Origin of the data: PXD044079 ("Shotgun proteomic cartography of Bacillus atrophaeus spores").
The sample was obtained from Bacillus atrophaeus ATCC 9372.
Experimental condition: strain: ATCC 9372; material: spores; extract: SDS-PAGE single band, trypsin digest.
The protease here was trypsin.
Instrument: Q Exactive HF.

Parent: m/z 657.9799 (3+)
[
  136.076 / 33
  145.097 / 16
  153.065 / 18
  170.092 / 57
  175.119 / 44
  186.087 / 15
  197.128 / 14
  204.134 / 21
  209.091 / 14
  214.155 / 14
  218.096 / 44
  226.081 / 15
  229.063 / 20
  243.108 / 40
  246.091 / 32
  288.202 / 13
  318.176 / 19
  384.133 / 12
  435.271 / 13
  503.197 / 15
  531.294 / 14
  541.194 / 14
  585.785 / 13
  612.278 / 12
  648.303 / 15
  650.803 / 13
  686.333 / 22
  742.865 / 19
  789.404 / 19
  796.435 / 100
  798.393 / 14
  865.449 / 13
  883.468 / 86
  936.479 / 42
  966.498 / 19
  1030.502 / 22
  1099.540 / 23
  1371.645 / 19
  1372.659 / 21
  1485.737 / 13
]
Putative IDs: {"NMNQIANSYFDDKINGK": "high"}
Precursor error: +1.1 ppm | Share of listed intensity explained: 38% | Cleavages seen: 9 of 16 | Neutral mass: 1970.918 Da | Stretches of unproven order: N1-M2, N3-Q4, N7-S8, D11-I14, G16-K17
Fragment assignments: 136.076 [Y immonium] | 204.134 [y2] | 218.096 [a2] | 229.063 [b2-NH3] | 246.091 [b2] | 318.176 [y3] | 541.194 [internal YFDD] | 650.803 [y11 2+] | 686.333 [y12 2+] | 742.865 [y13 2+] | 789.404 [y7] | 798.393 [y14-NH3 2+] | 936.479 [y8] | 1099.540 [y9] | 1371.645 [y12] | 1372.659 [y12 iso1]